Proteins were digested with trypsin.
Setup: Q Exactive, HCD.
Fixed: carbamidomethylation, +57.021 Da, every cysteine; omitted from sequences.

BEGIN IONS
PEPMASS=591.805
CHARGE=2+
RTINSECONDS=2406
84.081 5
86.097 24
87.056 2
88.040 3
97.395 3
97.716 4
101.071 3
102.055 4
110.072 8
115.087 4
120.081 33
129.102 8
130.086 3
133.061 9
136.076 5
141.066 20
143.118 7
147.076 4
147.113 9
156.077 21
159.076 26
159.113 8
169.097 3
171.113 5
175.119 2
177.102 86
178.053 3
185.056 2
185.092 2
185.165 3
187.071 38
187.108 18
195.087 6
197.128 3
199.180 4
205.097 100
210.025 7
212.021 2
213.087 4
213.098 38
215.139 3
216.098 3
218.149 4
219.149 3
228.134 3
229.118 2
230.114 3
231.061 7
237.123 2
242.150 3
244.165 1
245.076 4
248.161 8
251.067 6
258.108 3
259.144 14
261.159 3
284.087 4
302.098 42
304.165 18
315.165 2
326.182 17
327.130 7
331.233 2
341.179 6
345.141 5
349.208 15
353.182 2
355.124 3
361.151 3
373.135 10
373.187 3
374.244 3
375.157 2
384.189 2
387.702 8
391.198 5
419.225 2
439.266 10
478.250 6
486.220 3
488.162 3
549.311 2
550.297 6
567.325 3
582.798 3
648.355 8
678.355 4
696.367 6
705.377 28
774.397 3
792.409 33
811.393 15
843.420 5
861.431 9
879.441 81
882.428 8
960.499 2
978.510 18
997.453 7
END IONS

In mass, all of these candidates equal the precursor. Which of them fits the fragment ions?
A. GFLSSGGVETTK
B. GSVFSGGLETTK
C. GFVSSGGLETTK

C, namely GFVSSGGLETTK.

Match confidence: 99%
Ion assignments: y1 = 147.113 | y2 = 248.161 | y3 = 349.208 | y4 = 478.250 | y6 = 648.355 | y7 = 705.377 | y8 = 792.409 | y9 = 879.441 | y10 = 978.510 | b2 = 205.097 | b3 = 304.165 | b4 = 391.198 | y1-H2O = 129.102 | y1-NH3 = 130.086 | y8-H2O = 774.397 | y8-H2O^2+ = 387.702 | y9-H2O = 861.431 | y10-H2O = 960.499 | b4-H2O = 373.187 | a2 = 177.102 | prec-H2O^2+ = 582.798 | int(GL-CO) = 143.118 | int(VS-CO) = 159.113 | int(VS-H2O) = 169.097 | int(GL) = 171.113 | int(VS) = 187.108 | int(GGL) = 228.134 | int(SGGL) = 315.165 | imm. K-NH3 = 84.081 | imm. L/I = 86.097 | imm. E = 102.055 | imm. F = 120.081